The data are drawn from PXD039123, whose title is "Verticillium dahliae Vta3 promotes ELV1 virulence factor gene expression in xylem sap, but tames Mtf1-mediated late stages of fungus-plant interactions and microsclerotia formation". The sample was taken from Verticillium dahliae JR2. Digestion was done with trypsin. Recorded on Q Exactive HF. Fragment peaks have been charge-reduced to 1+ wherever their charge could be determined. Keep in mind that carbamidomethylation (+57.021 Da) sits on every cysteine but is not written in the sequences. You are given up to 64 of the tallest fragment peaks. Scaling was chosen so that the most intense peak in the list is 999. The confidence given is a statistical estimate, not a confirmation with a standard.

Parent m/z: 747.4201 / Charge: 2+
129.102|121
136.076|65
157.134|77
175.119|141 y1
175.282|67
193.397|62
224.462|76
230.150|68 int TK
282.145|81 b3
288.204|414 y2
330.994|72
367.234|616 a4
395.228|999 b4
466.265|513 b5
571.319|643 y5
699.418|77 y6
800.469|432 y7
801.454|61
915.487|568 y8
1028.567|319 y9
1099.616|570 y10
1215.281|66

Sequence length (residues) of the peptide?
14 residues long.

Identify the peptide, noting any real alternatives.
(pyro)-QVAIALDTKGPEIR
Conf.: confident, 99%

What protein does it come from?
Pyruvate kinase (BJF96_g1219, A0A2J8CF38), residues 91 to 104.

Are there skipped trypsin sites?
1, on the C-terminal side of K9.